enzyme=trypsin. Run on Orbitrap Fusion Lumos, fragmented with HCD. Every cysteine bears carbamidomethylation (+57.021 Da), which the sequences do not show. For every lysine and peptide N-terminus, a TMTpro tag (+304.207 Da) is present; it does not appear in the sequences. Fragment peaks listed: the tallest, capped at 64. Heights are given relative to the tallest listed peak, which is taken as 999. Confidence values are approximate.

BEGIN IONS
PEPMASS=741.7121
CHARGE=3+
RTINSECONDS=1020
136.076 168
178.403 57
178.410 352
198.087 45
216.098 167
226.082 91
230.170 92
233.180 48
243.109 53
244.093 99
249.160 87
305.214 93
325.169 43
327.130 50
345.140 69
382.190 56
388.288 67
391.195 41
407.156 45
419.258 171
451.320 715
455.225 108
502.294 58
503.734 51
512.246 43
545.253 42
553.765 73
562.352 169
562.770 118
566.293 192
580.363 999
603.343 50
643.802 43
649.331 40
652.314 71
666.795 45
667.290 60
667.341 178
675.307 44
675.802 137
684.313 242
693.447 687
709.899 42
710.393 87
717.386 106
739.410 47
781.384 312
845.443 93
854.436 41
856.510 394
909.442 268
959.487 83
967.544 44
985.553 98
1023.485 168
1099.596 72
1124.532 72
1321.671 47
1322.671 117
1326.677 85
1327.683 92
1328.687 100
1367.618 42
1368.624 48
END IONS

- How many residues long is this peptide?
  The peptide has 13 residues.

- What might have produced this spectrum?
  NM[Oxidation]TNQNTNEYLEK - 0.99

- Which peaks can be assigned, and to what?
  136.076 immonium Y; 198.087 internal-TN-H2O; 216.098 internal-TN; 226.082 internal-NE-H2O; 243.109 internal-NQ; 244.093 internal-NE; 305.214 tag ion; 327.130 internal-TNE-H2O; 345.140 internal-TNE; 407.156 internal-NEY; 419.258 b(1); 451.320 y(1); 502.294 b(2)-CH4SO; 562.352 y(2)-H2O; 566.293 b(2); 580.363 y(2); 603.343 b(3)-CH4SO; 649.331 b(3)-H2O; 667.341 b(3); 693.447 y(3); 717.386 b(4)-CH4SO; 781.384 b(4); 845.443 b(5)-CH4SO; 856.510 y(4); 909.442 b(5); 959.487 b(6)-CH4SO; 967.544 y(5)-H2O; 985.553 y(5); 1023.485 b(6); 1099.596 y(6); 1124.532 b(7); 1367.618 b(9); 1368.624 b(9) 13C

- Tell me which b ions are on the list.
  b1, b2, b3, b4, b5, b6, b7 and b9.